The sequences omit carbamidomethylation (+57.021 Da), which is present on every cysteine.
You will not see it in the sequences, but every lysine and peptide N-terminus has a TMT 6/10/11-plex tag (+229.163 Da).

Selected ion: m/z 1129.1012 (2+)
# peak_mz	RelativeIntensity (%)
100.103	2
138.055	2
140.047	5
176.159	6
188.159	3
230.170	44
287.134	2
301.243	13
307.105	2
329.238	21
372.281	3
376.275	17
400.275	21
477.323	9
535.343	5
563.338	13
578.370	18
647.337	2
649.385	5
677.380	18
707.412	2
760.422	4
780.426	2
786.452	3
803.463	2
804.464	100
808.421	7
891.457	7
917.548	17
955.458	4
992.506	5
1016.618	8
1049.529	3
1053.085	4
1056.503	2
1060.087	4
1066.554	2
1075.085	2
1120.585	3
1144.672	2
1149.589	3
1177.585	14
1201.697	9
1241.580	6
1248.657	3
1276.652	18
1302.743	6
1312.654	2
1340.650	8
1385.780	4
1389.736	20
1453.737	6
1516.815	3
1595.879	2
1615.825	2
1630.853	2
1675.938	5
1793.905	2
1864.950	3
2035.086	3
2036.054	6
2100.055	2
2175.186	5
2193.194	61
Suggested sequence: VAYNMM(+15.99)TGQVIPETTK - 98%
Mods: oxidation on M6
Error: -0.9 ppm
Explained intensity: 77%
Backbone bonds with an ion: 15 of 15
Protein match: DOMON domain-containing protein (NEMVEDRAFT_v1g233332, A7SL35)
Location: 157-172
Taxon: Nematostella vectensis
Residues the ladder does not order: none
Peak annotations: 804.464: y5 | 230.170: intact tag | 400.275: b2 | 329.238: b1 | 1389.736: b11-CH4SO | 1276.652: b10-CH4SO | 677.380: b4 | 578.370: y3 | 376.275: y1 | 917.548: y6 | 1177.585: b9-CH4SO | 301.243: a1 | 563.338: b3 | 477.323: y2 | 1201.697: y9 | 1016.618: y7 | 1340.650: b10 | 808.421: b5 | 891.457: b6-CH4SO | 1302.743: y10 | 1241.580: b9 | 1453.737: b11 | 649.385: a4 | 992.506: b7-CH4SO | 535.343: a3 | 955.458: b6 | 1385.780: y11-CH4SO | 1049.529: b8-CH4SO | 786.452: y5-H2O | 1516.815: y12-CH4SO | 372.281: a2 | 1120.585: parent-NH3 2+ | 287.134: internal TGQ | 1615.825: b13-CH4SO | 780.426: a5 | 1056.503: b7 | 1630.853: y13-CH4SO | 1144.672: y8 | 1312.654: a10 | 707.412: y4

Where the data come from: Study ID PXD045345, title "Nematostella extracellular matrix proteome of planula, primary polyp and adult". Organism: Nematostella vectensis. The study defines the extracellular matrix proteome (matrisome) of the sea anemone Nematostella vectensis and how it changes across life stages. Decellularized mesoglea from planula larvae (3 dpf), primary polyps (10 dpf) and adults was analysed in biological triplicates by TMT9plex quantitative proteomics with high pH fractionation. Experimental condition: material: decellularized mesoglea (extracellular matrix). Proteolysis: trypsin. Measurements were performed with Q Exactive as the instrument.